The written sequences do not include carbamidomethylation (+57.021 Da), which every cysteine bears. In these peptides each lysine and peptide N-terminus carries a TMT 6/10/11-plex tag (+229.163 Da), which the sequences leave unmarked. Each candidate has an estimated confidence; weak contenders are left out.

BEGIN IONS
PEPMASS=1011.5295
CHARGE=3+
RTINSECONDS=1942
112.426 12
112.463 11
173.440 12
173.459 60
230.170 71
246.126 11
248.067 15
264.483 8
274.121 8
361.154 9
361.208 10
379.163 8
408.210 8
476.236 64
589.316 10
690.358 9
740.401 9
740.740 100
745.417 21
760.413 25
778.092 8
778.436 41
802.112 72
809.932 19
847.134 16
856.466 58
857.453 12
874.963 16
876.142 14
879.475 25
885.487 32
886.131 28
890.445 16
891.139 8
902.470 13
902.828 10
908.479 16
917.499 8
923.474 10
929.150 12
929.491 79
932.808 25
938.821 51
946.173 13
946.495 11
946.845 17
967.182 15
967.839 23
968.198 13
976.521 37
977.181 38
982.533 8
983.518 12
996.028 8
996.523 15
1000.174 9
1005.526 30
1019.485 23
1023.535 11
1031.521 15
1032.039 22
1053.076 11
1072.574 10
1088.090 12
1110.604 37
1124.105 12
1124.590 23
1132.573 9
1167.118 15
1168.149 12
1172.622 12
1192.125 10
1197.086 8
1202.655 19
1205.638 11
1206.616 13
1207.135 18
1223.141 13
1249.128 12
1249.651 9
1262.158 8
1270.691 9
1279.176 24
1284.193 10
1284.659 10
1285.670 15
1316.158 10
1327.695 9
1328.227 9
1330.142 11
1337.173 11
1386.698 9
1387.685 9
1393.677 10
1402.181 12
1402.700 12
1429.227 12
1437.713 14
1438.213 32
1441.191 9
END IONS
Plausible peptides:
#1 MDLTAEELKEEKDLAYSCLS (high, 99%)
Intensity explained: 22%; Bond coverage: 15 of 19; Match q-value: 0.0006; Neutral mass: 3031.567 Da; Order not shown by the fragments: A5-E6, L14-A15, C18-S20
Annotation: 230.170 is tag ion, 476.236 is b2, 1110.604 is b13++, 1005.526 is prec-H2O+++, 1279.176 is y18++, 1019.485 is b7, 745.417 is b9++, 809.932 is b10++, 1202.655 is b15++, 890.445 is b6, 1285.670 is y9, 1053.076 is b12++, 361.208 is b1, 1284.193 is b16++, 589.316 is b3, 1327.695 is b17++, 361.154 is y3-H2O, 690.358 is b4, 1132.573 is b8, 379.163 is y3

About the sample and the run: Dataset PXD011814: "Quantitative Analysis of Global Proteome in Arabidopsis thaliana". The sample analysed here came from Arabidopsis thaliana. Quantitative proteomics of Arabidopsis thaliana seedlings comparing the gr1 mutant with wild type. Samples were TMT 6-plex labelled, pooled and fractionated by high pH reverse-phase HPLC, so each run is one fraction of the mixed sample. Liquid nitrogen grinding, urea lysis, TCA precipitation, trypsin digestion, TMT 6-plex labelling, high pH RP-HPLC into 18 fractions, nanoLC-MS/MS on Q Exactive with EASY-nLC 1000. Conditions of this sample: material: seedling. For digestion, trypsin was used. Instrument: Q Exactive; fragmentation: HCD.